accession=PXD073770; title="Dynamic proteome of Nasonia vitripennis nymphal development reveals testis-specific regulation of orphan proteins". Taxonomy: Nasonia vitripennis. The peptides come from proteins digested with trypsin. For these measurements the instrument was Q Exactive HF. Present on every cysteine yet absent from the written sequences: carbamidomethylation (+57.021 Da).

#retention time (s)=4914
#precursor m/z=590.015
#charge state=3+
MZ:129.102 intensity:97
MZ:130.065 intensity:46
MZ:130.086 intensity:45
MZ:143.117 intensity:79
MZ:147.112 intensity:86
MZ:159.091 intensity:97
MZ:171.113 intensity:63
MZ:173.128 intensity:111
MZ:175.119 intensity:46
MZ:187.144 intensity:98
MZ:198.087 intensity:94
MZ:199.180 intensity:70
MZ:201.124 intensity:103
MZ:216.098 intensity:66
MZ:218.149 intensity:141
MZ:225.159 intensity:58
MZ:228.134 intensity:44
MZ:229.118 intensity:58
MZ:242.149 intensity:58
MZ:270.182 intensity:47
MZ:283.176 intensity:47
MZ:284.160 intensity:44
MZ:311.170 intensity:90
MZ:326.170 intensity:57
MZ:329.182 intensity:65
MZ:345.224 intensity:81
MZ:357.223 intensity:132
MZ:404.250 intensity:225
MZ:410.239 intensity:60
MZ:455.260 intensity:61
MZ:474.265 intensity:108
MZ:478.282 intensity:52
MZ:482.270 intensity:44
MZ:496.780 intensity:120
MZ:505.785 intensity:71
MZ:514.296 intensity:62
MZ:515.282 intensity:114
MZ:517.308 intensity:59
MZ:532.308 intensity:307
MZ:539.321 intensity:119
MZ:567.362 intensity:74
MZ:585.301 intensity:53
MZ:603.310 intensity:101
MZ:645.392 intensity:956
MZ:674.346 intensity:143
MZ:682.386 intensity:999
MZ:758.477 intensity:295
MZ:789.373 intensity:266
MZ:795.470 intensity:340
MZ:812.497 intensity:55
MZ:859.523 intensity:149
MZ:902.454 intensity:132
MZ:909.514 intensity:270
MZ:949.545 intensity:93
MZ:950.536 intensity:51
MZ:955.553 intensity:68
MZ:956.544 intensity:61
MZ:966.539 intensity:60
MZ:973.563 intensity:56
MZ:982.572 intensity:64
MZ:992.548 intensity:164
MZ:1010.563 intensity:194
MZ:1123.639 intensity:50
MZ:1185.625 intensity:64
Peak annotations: 147.112 y1+ +K, 218.149 y2+ +A, 404.250 y4+ +SV, 532.308 y5+ +Q, 645.392 y6+ +I, 758.477 y7+ +I, 859.523 y8+ +T, 973.563 y9+ +N, 201.124 b2+ +SL, 357.223 b3+ +R, 567.362 b5+ +PL, 682.386 b6+ +D, 795.470 b7+ +I, 909.514 b8+ +N, 455.260 b8++, 1010.563 b9+ +T, 505.785 b9++, 1123.639 b10+ +I, 129.102 y1-H2O+, 130.086 y1-NH3+, 514.296 y5-H2O+, 515.282 y5-NH3+, 955.553 y9-H2O+, 956.544 y9-NH3+, 478.282 y9-H2O++, 992.548 b9-H2O+, 496.780 b9-H2O++, 173.128 a2+, 982.572 a9+, 143.117 internal-VA-CO, 171.113 internal-VA, 198.087 internal-NT-H2O, 216.098 internal-NT, 228.134 internal-IN, 229.118 internal-LD, 242.149 internal-IQ, 311.170 internal-INT-H2O, 326.170 internal-PLD, 329.182 internal-INT, 482.270 internal-RPLD
Interpretation: SLRPLDINTIIQSVAK
Certainty: 99%
Also possible: -
Modifications: none | Calculated mass: 1767.0254 Da | Explained intensity: 76% | Protein match: Pyruvate dehydrogenase E1 component subunit beta (A0A7M7G6J2) | Protein's organism: Nasonia vitripennis | Measured neutral mass: 1767.023 Da